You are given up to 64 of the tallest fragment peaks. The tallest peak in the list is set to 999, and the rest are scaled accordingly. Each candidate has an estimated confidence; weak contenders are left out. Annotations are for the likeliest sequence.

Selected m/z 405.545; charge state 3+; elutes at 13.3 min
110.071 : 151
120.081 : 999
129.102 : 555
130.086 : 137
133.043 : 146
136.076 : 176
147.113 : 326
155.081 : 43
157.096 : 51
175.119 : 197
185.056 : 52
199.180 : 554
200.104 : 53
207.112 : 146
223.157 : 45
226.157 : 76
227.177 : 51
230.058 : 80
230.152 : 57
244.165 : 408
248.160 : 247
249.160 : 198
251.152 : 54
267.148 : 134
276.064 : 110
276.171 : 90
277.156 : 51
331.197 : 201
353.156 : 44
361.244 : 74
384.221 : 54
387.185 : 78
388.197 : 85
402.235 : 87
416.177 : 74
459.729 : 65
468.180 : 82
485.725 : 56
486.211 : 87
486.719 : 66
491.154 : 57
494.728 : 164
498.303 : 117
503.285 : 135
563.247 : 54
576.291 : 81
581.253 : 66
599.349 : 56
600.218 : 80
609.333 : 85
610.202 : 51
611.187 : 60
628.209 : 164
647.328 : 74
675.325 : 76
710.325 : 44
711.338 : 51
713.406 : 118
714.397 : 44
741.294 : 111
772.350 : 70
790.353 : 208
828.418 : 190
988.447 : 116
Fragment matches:
ion	m/z
y1 +K	147.113
y2 +T	248.160
y3 +I	361.244
y4 +H	498.303
y5 +T	599.349
y7 +DN	828.418
y8 +C(cam)	988.447
y8++	494.728
b2 +LI	227.177
y1-H2O	129.102
y1-NH3	130.086
y2-H2O	230.152
y8-H2O++	485.725
y8-NH3++	486.211
a2	199.180
NTH internal	353.156
DNTH internal	468.180
C(cam)DNT internal	491.154
imm(H)	110.071
imm(C(cam))	133.043
Best candidate: LIC(cam)DNTHITK 99%
Formula: C51H87N15O17S
Matched intensity: 38%
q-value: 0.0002
Protein: Lactoperoxidase (LPO, P80025)
Protein positions: 669-678
Taxon: Bos taurus
Observed mass: 1213.613 Da

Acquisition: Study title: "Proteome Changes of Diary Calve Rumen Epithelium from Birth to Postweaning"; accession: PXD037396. The sample was taken from Bos taurus. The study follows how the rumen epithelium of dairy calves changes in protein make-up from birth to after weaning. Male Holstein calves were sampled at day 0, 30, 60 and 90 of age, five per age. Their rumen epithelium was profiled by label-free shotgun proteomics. The sample: strain: Holstein; material: rumen epithelium. The enzyme used for digestion was trypsin. The peptide ions were fragmented by HCD; the mass spectrometer was Q Exactive HF.